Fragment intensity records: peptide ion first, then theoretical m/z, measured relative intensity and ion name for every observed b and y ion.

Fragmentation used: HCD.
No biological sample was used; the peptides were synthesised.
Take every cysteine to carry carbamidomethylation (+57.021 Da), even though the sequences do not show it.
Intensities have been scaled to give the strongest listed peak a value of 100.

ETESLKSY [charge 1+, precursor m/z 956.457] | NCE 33
231.0975; 31 <b2>
269.1132; 6 <y2>
360.1401; 22 <b3>
397.2082; 100 <y3>
447.1722; 52 <b4>
510.2922; 14 <y4>
560.2562; 15 <b5>
597.3243; 16 <y5>
688.3512; 7 <b6>
726.3668; 5 <y6>
775.3832; 51 <b7>

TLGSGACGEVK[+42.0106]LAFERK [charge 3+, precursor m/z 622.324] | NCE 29
147.1128; 2 <y1>
215.1390; 13 <b2>
272.1605; 3 <b3>
303.2139; 3 <y2>
432.2565; 2 <y3>
579.3250; 6 <y4>
609.8457; 3 <y10(2+)>
650.3621; 8 <y5>
689.8610; 11 <y11(2+)>
725.3796; 5 <y12(2+)>
753.8903; 16 <y13(2+)>
763.4461; 7 <y6>
797.4063; 13 <y14(2+)>
825.9171; 100 <y15(2+)>
882.4591; 3 <y16(2+)>
933.5516; 7 <y7>
1032.6200; 5 <y8>
1161.6626; 2 <y9>
1218.6841; 6 <y10>
1378.7147; 3 <y11>

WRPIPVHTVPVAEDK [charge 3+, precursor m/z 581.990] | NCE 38
147.1128; 28 <y1>
262.1397; 41 <y2>
277.1659; 1 <b4(2+)>
325.6923; 19 <b5(2+)>
329.6740; 3 <y6(2+)>
343.1877; 20 <b2>
391.1823; 11 <y3>
440.2405; 2 <b3>
443.7560; 33 <b7(2+)>
462.2195; 35 <y4>
494.2798; 35 <b8(2+)>
498.2614; 7 <y9(2+)>
543.8140; 7 <b9(2+)>
553.3245; 37 <b4>
561.2878; 8 <y5>
592.3404; 5 <b10(2+)>
596.3220; 3 <y11(2+)>
641.8746; 2 <b11(2+)>
650.3773; 4 <b5>
658.3406; 78 <y6>
749.4457; 100 <b6>
757.4091; 12 <y7>
858.4567; 13 <y8>
886.5046; 4 <b7>
987.5523; 2 <b8>
995.5156; 4 <y9>
1086.6207; 6 <b9>